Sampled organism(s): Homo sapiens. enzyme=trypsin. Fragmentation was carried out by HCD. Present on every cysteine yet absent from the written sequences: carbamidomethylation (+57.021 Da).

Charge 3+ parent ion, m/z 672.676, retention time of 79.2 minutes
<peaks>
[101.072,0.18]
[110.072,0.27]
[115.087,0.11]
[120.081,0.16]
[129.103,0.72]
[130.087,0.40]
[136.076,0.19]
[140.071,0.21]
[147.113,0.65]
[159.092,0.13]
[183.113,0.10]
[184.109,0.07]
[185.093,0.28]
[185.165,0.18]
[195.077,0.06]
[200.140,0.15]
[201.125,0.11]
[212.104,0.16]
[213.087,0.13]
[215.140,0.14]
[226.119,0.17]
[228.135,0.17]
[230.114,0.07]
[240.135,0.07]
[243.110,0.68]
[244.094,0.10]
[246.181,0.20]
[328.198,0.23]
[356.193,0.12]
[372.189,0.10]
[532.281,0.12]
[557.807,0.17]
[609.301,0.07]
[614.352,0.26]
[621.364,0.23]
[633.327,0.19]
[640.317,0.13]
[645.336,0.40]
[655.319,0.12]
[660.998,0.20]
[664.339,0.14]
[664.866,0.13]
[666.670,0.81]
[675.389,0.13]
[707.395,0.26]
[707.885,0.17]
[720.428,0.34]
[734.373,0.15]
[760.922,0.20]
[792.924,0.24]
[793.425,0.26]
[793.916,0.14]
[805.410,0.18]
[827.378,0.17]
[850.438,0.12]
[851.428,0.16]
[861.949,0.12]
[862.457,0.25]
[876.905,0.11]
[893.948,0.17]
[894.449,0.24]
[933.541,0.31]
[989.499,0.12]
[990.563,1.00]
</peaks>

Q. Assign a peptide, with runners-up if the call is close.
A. QTSDGNWLM[Oxidation]VHRTEVVK (confidence 99%)

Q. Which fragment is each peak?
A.
mz,ion
147.113,y1
246.181,y2
557.807,y9(2+)
614.352,y10(2+)
707.395,y11(2+)
792.924,y13(2+)
850.438,y14(2+)
893.948,y15(2+)
230.114,b2
129.103,y1-18
130.087,y1-17
675.389,y11-64(2+)
760.922,y13-64(2+)
861.949,y15-64(2+)
212.104,b2-18
213.087,b2-17
827.378,b14-18(2+)
876.905,b15-18(2+)
101.072,a1
666.670,precursor-18(3+)
110.072,immonium H
159.092,immonium W
793.425,y13(2+) iso1
894.449,y15(2+) iso1

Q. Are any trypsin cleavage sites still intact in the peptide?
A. 1, namely after R12.

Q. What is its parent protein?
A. Copine-3 (CPNE3, O75131), residues 168 to 184.

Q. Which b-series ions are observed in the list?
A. b2.

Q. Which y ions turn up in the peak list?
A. y1, y2, y9, y10, y11, y13, y14 and y15.